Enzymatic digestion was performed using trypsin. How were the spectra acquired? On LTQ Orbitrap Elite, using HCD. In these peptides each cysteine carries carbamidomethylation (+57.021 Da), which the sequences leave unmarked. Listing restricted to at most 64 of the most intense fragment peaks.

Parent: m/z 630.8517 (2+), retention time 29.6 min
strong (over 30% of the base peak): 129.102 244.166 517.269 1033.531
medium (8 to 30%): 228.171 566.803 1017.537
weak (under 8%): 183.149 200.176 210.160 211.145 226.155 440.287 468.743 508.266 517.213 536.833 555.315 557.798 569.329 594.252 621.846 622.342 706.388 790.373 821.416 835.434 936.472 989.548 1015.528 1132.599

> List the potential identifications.
KVPTEHEPVPK 0.99

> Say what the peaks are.
y1-18 (129.102), a2 (200.176), b2-18 (210.160), b2-17 (211.145), y2-18 (226.155), b2 (228.171), y2 (244.166), y4 (440.287), y8^2 (468.743), y9-18^2 (508.266), y9^2 (517.269), b5 (555.315), b10^2 (557.798), y10^2 (566.803), y5 (569.329), int PTEHE (594.252), parent-18^2 (621.846), parent-17^2 (622.342), y6 (706.388), b7 (821.416), y7 (835.434), y8 (936.472), a9 (989.548), y9-18 (1015.528), b9 (1017.537), y9 (1033.531), y10 (1132.599)

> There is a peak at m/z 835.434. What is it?
The signal at m/z 835.434 corresponds to y7, namely the last 7 residues (EHEPVPK), charge 1+.

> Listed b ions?
b2, b5, b7, b9 and b10.